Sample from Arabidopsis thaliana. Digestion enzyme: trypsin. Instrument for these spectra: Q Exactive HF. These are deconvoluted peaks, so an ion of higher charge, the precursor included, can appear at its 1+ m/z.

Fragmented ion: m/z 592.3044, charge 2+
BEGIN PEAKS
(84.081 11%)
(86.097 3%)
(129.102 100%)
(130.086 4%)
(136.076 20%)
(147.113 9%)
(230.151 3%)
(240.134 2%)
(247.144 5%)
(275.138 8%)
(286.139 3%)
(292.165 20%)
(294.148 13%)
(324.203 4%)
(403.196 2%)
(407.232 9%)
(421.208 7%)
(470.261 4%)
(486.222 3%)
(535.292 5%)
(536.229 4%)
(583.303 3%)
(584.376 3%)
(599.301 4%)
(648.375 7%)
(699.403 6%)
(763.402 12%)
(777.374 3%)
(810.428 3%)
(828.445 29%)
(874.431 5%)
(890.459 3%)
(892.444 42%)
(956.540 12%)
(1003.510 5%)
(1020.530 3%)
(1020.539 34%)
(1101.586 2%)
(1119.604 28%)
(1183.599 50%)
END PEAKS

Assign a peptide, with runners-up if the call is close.
YKEDIQLM[Oxidation]K
Confidence in the match: 99%

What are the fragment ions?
{"y1": 147.113, "y2": 294.148, "y3": 407.232, "y4": 535.292, "y5": 648.375, "y6": 763.402, "y7": 892.444, "y8": 1020.539, "b2": 292.165, "b3": 421.208, "b4": 536.229, "b6": 777.374, "b7": 890.459, "y1-H2O": 129.102, "y1-NH3": 130.086, "y2-CH4SO": 230.151, "y5-CH4SO": 584.376, "y6-CH4SO": 699.403, "y7-CH4SO": 828.445, "y7-H2O": 874.431, "y8-CH4SO": 956.540, "y8-NH3": 1003.510, "b2-NH3": 275.138, "b3-H2O": 403.196, "precursor-H2O 2+": 583.303, "precursor": 1183.599, "internal DIQL": 470.261, "internal EDIQ": 486.222, "Imm-K-NH3": 84.081, "Imm-L/I": 86.097, "Imm-Y": 136.076}

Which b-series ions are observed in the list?
b2, b3, b4, b6 and b7.